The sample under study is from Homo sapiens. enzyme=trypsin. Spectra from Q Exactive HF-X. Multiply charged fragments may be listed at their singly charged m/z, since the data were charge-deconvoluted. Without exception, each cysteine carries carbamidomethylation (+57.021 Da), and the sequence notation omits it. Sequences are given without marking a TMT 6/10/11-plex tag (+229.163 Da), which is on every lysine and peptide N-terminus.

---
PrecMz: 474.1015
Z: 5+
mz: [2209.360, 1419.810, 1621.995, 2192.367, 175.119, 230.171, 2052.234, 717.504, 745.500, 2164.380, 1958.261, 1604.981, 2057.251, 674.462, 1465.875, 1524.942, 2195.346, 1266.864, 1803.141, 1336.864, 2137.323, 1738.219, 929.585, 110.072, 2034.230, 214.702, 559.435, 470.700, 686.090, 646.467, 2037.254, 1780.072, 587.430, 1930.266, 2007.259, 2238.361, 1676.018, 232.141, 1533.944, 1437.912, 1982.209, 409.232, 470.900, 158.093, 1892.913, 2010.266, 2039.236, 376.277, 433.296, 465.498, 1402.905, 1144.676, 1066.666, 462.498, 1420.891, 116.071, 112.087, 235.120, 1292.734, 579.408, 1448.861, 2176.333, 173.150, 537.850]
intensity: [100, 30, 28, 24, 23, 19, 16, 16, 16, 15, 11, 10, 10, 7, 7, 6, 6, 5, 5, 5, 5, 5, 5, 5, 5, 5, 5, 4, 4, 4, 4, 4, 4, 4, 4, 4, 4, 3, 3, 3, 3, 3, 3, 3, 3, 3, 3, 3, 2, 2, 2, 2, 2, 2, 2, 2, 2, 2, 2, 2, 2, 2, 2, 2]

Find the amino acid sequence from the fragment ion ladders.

Precursor (5+) at m/z 474.1015: neutral mass 2365.471 Da.

The y ladder begins at 19.018 (water plus a proton) and is read from the C-terminus:
y1 175.119: +156.101 = R
y3 409.232: +234.113 = a gap (could be A + Y, or F + S, or H + P, in either order)
y? 1336.864: +927.632 = a stretch of undetermined residues
y? 1437.912: +101.048 = T
y? 1524.942: +87.030 = S
y? 1621.995: +97.053 = P
y? 1780.072: +158.077 = a gap (could be A + S, or G + T, in either order)
Beyond the last y ion, up to the whole peptide (MH+): 586.41 = K(+229.16) with the terminal +229.16

b ions in order from the N-terminus, measured from a proton (1.007):
b1 587.430: +586.423 = K(+229.16) with the terminal +229.16
b2 674.462: +87.032 = S
b3 745.500: +71.038 = A
b5 929.585: +184.085 = a gap (could be P + S, in either order)
b? 1144.676: +215.091 = a gap (could be N + T, or Q + S, in either order)
b? 1958.261: +813.585 = a stretch of undetermined residues
b? 2192.367: +234.106 = a gap (could be A + Y, or F + S, or H + P, in either order)
Delta mass, final b ion to full peptide (MH+ minus water): 156.10 = R

Given the precursor mass, the b ion at 1144.676 and the y ion at 1336.864 break bonds that are 114.05 apart: a mass that would fit N, or G + G

Together the steps give KSAPST[114.05][813.585][234.106]R, with each open stretch written as its mass.

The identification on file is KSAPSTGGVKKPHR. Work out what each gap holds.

114.05 Da is GG, whose residues add up to 114.043.
813.585 Da is VK[TMT6plex]K[TMT6plex], whose residues add up to 813.584.
234.106 Da is PH, whose residues add up to 234.112.
Whole peptide: calculated 2365.473 Da, measured 2365.471.

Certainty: confident, 99%
Labelled peaks:
110.072	immonium H
112.087	immonium R-17
158.093	y1-17
175.119	y1
230.171	intact tag
409.232	y3
470.700	parent-17(5+)
470.900	parent-17(5+) isotope
559.435	a1
587.430	b1
646.467	a2
674.462	b2
717.504	a3
745.500	b3
929.585	b5
1144.676	b8
1336.864	y8
1420.891	y9-17
1437.912	y9
1524.942	y10
1604.981	y11-17
1621.995	y11
1676.018	y12-17
1780.072	y13
1930.266	a11
1958.261	b11
2164.380	a13
2192.367	b13